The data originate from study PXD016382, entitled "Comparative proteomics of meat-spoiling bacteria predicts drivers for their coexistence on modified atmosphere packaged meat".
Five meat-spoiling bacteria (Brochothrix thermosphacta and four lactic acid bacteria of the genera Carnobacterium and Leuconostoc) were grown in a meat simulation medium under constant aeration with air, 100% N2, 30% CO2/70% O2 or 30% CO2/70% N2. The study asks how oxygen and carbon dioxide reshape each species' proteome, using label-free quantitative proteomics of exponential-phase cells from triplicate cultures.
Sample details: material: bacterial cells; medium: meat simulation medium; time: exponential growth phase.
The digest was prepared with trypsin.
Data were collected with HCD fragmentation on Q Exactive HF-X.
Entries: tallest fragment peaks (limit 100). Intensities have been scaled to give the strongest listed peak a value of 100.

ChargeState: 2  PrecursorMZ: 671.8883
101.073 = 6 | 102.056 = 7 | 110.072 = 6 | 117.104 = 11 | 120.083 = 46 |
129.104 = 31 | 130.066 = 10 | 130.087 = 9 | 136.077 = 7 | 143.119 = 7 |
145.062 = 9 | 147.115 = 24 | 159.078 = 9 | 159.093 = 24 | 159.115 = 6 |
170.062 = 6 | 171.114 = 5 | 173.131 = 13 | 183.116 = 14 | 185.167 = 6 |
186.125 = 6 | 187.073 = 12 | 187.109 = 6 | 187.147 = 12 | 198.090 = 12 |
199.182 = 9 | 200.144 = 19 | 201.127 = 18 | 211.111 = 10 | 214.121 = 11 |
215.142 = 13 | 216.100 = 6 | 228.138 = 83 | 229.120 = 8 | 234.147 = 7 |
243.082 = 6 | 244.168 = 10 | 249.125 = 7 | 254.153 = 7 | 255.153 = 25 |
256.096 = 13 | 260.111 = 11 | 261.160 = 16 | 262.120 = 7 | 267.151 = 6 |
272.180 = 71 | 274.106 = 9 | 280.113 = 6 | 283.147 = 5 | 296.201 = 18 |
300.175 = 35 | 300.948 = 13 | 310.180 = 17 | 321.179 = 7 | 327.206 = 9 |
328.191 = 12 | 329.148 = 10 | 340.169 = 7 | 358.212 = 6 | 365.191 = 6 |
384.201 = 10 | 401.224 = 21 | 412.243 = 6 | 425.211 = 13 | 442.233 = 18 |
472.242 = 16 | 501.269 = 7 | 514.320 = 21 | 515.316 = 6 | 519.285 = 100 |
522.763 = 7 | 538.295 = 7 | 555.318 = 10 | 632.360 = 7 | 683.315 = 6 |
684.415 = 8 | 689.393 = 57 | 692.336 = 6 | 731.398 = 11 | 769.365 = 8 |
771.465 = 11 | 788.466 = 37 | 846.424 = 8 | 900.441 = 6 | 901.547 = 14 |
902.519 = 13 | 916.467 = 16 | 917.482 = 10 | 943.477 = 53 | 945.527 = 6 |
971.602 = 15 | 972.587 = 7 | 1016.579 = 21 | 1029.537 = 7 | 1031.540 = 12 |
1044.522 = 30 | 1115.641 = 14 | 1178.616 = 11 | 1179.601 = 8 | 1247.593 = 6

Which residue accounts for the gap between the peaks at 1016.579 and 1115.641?
gap=99.062; residue=valine (V); residue mass=99.068

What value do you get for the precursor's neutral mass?
M = (m/z − 1.00728) × 2 = 1341.762 Da.

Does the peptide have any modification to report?
Negative.

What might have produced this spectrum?
LNVDLVGIPTSSK (prob. 0.90)

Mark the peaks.
mz,ion
129.104,y1-H2O
130.087,y1-NH3
147.115,y1
200.144,a2
211.111,b2-NH3
228.138,b2
234.147,y2
310.180,b3-NH3
321.179,y3
327.206,b3
328.191,int VDL
329.148,int NVD
425.211,b4-NH3
442.233,b4
501.269,y5-H2O
519.285,y5
538.295,b5-NH3
555.318,b5
632.360,y6
689.393,y7
788.466,y8
901.547,y9
1016.579,y10
1115.641,y11

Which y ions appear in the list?
y1, y2, y3, y5, y6, y7, y8, y9, y10 and y11.

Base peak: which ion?
The peak at m/z 519.285 is the ion y5, which here means the last 5 residues (PTSSK), charge 1+.

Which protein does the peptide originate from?
High-affinity heme uptake system protein IsdE (isdE, A0A291KI21, Brochothrix thermosphacta), residues 67 to 79; it is shared, with other genes numbering 1.